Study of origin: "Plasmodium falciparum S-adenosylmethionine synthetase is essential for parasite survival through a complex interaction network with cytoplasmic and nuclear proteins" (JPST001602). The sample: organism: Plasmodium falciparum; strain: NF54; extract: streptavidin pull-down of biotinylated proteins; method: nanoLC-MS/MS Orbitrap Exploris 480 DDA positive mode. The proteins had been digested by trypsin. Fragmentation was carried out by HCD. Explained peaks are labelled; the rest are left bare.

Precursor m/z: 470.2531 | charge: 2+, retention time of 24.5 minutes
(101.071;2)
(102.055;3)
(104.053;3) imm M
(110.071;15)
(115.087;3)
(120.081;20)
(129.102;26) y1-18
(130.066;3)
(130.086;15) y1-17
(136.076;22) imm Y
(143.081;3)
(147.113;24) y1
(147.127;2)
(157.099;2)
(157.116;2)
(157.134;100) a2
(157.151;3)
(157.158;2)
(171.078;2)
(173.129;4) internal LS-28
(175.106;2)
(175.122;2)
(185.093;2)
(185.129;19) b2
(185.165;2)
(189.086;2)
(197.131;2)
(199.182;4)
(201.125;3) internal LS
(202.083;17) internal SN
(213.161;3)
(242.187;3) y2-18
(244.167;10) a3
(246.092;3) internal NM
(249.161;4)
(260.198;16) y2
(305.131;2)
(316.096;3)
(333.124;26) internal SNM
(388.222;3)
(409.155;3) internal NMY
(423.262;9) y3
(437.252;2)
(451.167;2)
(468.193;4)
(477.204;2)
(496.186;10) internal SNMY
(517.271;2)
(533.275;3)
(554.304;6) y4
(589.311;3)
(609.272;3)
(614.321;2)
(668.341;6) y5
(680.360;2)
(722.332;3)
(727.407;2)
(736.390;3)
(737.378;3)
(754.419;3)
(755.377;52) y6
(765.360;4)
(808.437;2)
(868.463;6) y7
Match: ALSNMYLK (almost certain)
Mods: none; Matched intensity: 74%; Backbone bonds with an ion: 7 of 7; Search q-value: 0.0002